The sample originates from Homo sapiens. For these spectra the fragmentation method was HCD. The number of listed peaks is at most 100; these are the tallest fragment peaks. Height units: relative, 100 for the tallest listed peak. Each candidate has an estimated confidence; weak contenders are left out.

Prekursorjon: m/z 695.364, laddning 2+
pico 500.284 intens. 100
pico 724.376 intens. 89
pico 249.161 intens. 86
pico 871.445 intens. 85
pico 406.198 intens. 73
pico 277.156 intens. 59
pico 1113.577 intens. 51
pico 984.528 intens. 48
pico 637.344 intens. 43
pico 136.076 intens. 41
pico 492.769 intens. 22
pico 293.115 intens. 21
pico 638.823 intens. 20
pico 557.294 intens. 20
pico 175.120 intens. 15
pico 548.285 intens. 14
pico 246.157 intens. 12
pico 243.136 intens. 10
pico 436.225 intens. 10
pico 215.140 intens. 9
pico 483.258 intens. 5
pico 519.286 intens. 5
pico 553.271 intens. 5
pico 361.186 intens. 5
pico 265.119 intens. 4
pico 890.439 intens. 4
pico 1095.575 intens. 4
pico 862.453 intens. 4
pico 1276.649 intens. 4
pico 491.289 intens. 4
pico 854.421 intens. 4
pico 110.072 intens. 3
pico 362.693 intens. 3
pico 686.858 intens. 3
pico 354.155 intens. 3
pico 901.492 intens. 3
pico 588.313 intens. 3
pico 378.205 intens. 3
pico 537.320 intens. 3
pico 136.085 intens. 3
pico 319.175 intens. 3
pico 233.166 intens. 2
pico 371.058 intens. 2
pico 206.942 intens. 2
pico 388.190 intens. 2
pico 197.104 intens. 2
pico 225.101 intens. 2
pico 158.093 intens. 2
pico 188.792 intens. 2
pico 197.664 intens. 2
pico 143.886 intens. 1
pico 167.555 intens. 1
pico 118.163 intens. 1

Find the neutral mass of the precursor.
1388.713 Da, calculated as (m/z − 1.00728) × 2.

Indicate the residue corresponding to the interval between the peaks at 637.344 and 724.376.
For a gap of 87.032, the match is serine (S), with residue mass 87.032.

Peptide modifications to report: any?
No, none to report.

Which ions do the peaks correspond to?
imm H 110.072, imm Y 136.076, y1-NH3 158.093, y1 175.120, int SH-CO 197.104, int EL-CO 215.140, int SH 225.101, int EL 243.136, a2 249.161, int YE-CO 265.119, b2 277.156, int YE 293.115, y5(2+) 319.175, y6(2+) 362.693, a3 378.205, b3-H2O 388.190, b3 406.198, y7(2+) 436.225, y4-NH3 483.258, a4 491.289, y8(2+) 492.769, y4 500.284, b4 519.286, y9-H2O(2+) 548.285, int YELF 553.271, y9(2+) 557.294, y5 637.344, y10(2+) 638.823, y6 724.376, y7-NH3 854.421, a7 862.453, y7 871.445, b7 890.439, y8 984.528, y9 1113.577

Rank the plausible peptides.
LYELFSHPVER
Probability: 99%